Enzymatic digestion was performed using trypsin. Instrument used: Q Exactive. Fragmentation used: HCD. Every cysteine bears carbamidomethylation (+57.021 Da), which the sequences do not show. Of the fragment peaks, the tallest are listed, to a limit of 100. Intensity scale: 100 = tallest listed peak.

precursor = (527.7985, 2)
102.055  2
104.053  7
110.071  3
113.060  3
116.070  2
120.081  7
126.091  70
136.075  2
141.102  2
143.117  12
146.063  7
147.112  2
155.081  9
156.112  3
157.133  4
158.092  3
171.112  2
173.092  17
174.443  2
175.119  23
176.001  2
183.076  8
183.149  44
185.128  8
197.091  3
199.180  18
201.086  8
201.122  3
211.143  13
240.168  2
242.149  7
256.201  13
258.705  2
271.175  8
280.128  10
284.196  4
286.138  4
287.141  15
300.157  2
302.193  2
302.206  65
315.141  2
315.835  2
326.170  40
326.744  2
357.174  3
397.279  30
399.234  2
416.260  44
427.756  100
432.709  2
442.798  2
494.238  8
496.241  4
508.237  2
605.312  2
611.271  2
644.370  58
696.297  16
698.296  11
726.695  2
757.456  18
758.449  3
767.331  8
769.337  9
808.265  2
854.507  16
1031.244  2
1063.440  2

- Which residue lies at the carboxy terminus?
  Arginine, i.e. R.

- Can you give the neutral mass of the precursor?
  That works out to 1053.582 Da: (m/z − 1.00728) × 2.

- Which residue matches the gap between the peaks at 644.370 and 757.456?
  The match is leucine or isoleucine (L/I): gap 113.086, residue mass 113.084.

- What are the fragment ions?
  y1 at 175.12, y4 at 416.26, y6 at 644.37, y7 at 757.46, y8 at 854.51, y8 2+ at 427.76, b2 at 201.09, y1-NH3 at 158.09, y2-NH3 at 271.18, y4-NH3 at 399.23, b2-H2O at 183.08, b3-H2O at 280.13, b5-H2O at 508.24, a1 at 102.06, a2 at 173.09, internal LGA at 242.15, internal DLG at 286.14, internal PLD at 326.17, internal DLGA at 357.17

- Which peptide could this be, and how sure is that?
  EAPLDLGAIR [0.99]

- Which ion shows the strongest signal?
  Peak at m/z 427.756, assigned y8 2+: the last 8 residues (PLDLGAIR), charge 2+.

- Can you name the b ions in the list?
  b2.

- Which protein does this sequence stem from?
  Ubiquitin carboxyl-terminal hydrolase (bma-ubh-4, A0A0K0J4C4), residues 180 to 189.

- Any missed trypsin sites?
  No missed cleavages.